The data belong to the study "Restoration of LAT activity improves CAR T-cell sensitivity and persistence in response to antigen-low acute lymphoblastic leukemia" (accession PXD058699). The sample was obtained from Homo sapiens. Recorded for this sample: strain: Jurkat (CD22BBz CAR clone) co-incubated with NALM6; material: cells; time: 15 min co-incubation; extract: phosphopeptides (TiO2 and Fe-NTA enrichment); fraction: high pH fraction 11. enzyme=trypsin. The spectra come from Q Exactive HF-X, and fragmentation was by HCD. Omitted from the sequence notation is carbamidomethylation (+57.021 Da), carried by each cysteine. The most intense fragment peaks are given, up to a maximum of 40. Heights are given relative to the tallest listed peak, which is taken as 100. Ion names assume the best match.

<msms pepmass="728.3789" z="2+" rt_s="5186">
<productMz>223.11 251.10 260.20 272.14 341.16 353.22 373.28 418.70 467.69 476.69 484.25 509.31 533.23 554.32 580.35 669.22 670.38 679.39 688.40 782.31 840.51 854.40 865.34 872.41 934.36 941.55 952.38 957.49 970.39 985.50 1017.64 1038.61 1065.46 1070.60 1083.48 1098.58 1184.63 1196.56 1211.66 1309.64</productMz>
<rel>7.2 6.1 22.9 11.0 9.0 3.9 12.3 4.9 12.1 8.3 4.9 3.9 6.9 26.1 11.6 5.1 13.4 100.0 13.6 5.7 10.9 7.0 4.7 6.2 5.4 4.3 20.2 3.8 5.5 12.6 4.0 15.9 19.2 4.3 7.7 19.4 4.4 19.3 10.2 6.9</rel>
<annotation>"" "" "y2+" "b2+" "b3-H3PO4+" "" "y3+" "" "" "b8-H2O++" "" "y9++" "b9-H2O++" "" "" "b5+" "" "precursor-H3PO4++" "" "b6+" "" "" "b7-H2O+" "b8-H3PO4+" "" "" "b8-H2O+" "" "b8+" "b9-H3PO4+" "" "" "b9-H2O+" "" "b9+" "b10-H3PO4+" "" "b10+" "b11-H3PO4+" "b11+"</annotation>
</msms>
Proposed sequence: RDS(ph)TEITSILLK
Estimated confidence: fairly high
Could also be: n/a
Modifications: phosphorylation on S3; Elemental formula: C59H107N16O24P; Precursor error: +3.5 ppm; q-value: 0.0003; Neutral mass: 1454.743 Da; Order not fixed by the main ion series: R1-D2, T4-E5, T7-S8